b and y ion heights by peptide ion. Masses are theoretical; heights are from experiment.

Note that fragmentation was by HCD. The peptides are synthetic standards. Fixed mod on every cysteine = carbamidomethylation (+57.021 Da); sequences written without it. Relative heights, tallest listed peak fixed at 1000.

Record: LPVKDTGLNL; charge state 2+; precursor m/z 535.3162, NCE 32
132.1019:365 y1
211.1441:329 b2
246.1448:600 y2
310.2125:118 b3
356.2054:71 b7++
412.7475:59 b8++
438.3075:118 b4
469.7689:224 b9++
478.7742:694 y9++
553.3344:106 b5
654.3821:106 b6
711.4036:882 b7
760.4199:341 y7
824.4876:1000 b8
859.4883:353 y8
938.5306:353 b9
956.5411:388 y9

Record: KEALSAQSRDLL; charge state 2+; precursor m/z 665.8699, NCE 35
132.1019:31 y1
245.1860:20 y2
258.1448:194 b2
329.1819:174 b3
442.2660:122 b4
486.2671:20 b9++
516.3140:41 y4
529.2980:41 b5
543.7805:184 b10++
600.3351:112 b6
603.3461:163 y5
728.3937:20 b7
731.4046:174 y6
802.4418:357 y7
815.4258:10 b8
889.4738:1000 y8
1002.5579:378 y9
1073.5950:816 y10
1202.6376:469 y11

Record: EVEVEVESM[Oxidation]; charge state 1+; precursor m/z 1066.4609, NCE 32
166.0532:190 y1
229.1183:750 b2
253.0853:490 y2
358.1609:1000 b3
382.1279:60 y3
457.2293:460 b4
481.1963:80 y4
586.2719:400 b5
610.2389:20 y5
685.3403:60 b6
814.3829:10 b7

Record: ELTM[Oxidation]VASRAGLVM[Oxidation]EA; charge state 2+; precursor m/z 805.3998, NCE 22
219.0975:100 y2
243.1339:40 b2
344.1816:30 b3
366.1329:1000 y3
465.2014:380 y4
491.2170:100 b4
573.3028:50 b11++
578.2854:60 y5
590.2854:240 b5
622.8370:150 b12++
633.8127:90 y12++
635.3069:170 y6
661.3225:180 b6
684.3365:330 y13++
696.3547:440 b13++
706.3440:220 y7
748.3546:50 b7
760.8760:440 b14++
862.4451:140 y8
904.4557:240 b8
949.4772:420 y9
975.4928:250 b9
1020.5143:560 y10
1032.5143:110 b10
1119.5826:200 y11
1145.5983:340 b11
1244.6667:670 b12
1266.6180:90 y12
1391.7021:50 b13

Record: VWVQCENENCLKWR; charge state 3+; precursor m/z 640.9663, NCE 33
175.1190:350 y1
286.1550:1000 b2
361.1983:560 y2
385.2234:80 b3
438.7291:40 y6++
489.2932:280 y3
503.2504:30 y7++
560.2719:130 y8++
602.3773:120 y4
624.7932:80 y9++
704.8085:460 y10++
762.4080:130 y5
768.8378:280 y11++
818.3719:520 y12++
876.4509:220 y6
911.4116:30 y13++
1005.4935:110 y7
1119.5364:190 y8
1248.5790:140 y9
1408.6096:230 y10

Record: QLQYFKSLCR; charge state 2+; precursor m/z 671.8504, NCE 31
175.1190:230 y1
242.1499:330 b2
332.1840:20 y5++
335.1496:90 y2
370.2085:240 b3
405.7182:40 y6++
448.2337:100 y3
487.2498:180 y7++
533.2719:30 b4
535.2657:690 y4
551.2791:170 y8++
607.8212:220 y9++
810.4291:960 y6
973.4924:1000 y7
1101.5510:870 y8
1214.6350:40 y9

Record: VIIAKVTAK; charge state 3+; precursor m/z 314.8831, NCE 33
147.1128:510 y1
213.1598:120 b2
218.1499:400 y2
273.6841:60 y5++
309.2027:110 y6++
319.1976:1000 y3
326.2438:10 b3
365.7447:80 y7++
418.2660:670 y4
422.2867:20 y8++
525.3759:20 b5
546.3610:370 y5
617.3981:800 y6
730.4822:100 y7

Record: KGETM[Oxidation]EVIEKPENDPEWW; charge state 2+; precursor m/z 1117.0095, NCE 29
205.0972:40 y1
315.1663:90 b3
391.1765:460 y2
416.2140:50 b4
520.2191:20 y3
563.2494:60 b5
617.2719:1000 y4
692.2920:150 b6
694.3423:30 b12++
732.2988:70 y5
751.3638:40 b13++
791.3604:360 b7
808.8773:340 b14++
846.3417:40 y6
857.4036:50 b15++
904.4445:350 b8
921.9249:590 b16++
1014.9646:590 b17++
1024.4513:20 y16++
1033.4871:350 b9
1052.9620:30 y17++
1072.4370:460 y8
1161.5820:380 b10
1200.5320:190 y9
1329.5746:90 y10
1442.6587:50 y11
1616.7472:50 b14

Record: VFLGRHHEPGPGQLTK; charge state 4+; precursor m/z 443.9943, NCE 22
147.1128:70 y1
181.1259:20 y3++
245.1552:20 y4++
247.1441:110 b2
248.1605:110 y2
322.1923:210 y6++
326.1752:50 b8+++
358.5262:20 b9+++
361.2445:260 y3
377.5333:150 b10+++
399.2294:220 y8++
424.2379:30 b7++
428.8914:90 b12+++
471.5776:80 b13+++
471.9164:110 y13+++
488.7592:220 b8++
489.3031:60 y4
509.6111:520 y14+++
532.2802:20 y10++
546.3246:260 y5
558.6339:690 y15+++
565.7963:1000 b10++
642.8334:280 b12++
700.3988:30 y7
706.8627:130 b13++
707.3709:130 y13++
710.4097:20 b6
763.9130:20 y14++
797.4516:130 y8